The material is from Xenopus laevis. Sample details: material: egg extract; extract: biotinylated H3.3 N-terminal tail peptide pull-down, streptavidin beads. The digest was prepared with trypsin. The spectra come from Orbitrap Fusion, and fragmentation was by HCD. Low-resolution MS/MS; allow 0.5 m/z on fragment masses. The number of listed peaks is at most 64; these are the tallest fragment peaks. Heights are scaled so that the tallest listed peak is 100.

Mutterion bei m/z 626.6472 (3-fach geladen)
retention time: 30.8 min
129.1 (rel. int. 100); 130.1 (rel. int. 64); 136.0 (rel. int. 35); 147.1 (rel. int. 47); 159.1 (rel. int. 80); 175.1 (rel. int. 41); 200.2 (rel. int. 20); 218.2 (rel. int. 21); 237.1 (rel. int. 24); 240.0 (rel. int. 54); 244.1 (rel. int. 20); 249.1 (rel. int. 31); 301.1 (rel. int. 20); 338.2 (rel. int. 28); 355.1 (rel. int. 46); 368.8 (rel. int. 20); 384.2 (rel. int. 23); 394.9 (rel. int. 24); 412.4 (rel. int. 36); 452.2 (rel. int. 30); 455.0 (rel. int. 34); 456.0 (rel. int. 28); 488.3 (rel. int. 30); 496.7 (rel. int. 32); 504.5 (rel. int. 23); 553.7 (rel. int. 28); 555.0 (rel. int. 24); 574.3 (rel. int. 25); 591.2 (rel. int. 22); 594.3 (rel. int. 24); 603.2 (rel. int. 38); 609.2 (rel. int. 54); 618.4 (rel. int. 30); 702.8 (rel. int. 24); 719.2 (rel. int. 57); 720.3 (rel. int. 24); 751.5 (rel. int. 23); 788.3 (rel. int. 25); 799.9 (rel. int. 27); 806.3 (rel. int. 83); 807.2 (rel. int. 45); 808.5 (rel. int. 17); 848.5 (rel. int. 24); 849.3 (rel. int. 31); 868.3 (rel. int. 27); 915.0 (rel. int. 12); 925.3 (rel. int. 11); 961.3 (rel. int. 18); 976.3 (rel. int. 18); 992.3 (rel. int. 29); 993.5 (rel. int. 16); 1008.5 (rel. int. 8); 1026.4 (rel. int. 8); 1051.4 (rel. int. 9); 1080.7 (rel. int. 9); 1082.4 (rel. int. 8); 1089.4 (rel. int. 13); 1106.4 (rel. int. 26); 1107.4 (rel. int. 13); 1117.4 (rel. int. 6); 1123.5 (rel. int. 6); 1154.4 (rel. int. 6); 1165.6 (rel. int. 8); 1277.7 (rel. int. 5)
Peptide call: QQTDISVNWSGGLHHAK, probability 99%
Chemical formula: C81H124N26O26 | Intensity explained: 45% | Bond coverage: 9 of 16 | Neutral mass: 1876.920 Da | Order taken from the database: Q1-D4, I5-S6, G12-H14, H15-A16
Ions assigned: 129.1 [y1-H2O or b2++]; 806.3 [y8]; 159.1 [Imm-W]; 719.2 [y7]; 609.2 [b11++]; 147.1 [y1]; 355.1 [y3]; 807.2 [y8 M+1]; 603.2 [y11++]; 496.7 [y9++]; 992.3 [y9]; 553.7 [y10++]; 868.3 [b8-H2O]; 1106.4 [y10]; 788.3 [y8-H2O]; 594.3 [y11-H2O++]; 720.3 [y7 M+1]; 237.1 [b4++]; 1089.4 [y10-NH3]; 1107.4 [y10 M+1]